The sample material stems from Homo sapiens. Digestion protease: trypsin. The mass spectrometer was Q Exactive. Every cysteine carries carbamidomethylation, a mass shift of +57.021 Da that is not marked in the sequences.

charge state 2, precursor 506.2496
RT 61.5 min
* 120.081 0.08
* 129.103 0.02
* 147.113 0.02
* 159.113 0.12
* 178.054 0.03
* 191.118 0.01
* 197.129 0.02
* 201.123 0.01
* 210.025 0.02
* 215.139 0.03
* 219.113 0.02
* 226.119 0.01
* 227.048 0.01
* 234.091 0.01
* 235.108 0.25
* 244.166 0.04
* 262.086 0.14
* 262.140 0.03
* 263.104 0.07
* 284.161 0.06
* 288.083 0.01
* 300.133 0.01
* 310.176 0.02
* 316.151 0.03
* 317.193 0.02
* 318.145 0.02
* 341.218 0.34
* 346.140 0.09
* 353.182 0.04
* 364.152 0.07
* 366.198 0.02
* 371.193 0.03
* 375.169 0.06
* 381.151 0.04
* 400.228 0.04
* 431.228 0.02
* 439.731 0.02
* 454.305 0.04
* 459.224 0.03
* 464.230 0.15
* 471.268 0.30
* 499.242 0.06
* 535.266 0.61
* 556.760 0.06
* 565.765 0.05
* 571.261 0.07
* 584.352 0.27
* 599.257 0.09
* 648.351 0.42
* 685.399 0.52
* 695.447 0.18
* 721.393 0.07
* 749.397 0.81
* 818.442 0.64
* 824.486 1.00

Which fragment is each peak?
ion	m/z
immonium F	120.081
a2+	235.108
b2+	263.104
y3+	317.193
b3-H2O+	346.140
b3+	364.152
y7-H2O++	366.198
y4-CH4SO+	400.228
y8-H2O++	439.731
b4-H2O+	459.224
y4+	464.230
y5-CH4SO+	471.268
y5+	535.266
y6-CH4SO+	584.352
y6+	648.351
y7-CH4SO+	685.399
y7+	749.397

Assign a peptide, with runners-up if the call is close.
DFTLAM[+15.9949]AAR
Probability correct: 0.99

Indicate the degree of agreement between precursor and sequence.
Theoretical m/z 506.2500; mass error -0.9 ppm.